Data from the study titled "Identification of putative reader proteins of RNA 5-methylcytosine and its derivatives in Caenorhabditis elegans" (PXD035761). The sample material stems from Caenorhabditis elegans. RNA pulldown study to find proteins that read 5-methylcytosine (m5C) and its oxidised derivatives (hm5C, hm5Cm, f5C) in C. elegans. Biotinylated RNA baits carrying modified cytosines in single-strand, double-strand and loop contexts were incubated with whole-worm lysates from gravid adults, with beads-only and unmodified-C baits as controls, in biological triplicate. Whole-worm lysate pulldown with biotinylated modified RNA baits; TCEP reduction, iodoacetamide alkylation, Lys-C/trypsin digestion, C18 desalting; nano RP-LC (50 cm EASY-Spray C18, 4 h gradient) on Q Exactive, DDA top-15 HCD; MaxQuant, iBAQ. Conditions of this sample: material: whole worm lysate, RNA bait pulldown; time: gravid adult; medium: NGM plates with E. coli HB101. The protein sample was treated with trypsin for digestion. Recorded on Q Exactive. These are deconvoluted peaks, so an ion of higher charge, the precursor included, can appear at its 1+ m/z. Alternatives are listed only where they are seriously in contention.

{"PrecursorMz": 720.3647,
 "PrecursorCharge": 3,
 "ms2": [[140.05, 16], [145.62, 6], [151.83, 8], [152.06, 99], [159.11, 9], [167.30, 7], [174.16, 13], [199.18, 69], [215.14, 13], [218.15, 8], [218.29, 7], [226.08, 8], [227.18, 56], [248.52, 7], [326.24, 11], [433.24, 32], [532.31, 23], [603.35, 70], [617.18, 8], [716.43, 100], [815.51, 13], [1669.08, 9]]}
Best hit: LIVDQSEQDDNSVIAVSQAK, probability 0.90
PTMs: none
Elemental formula: C90H151N25O36
Monoisotopic mass: 2158.0754 Da
Precursor mass error: -1.4 ppm
Intensity explained: 65%
Species: Caenorhabditis elegans
Ions assigned:
199.18 → a2
218.15 → y2
227.18 → b2
326.24 → b3
433.24 → y4
532.31 → y5
603.35 → y6
716.43 → y7
815.51 → y8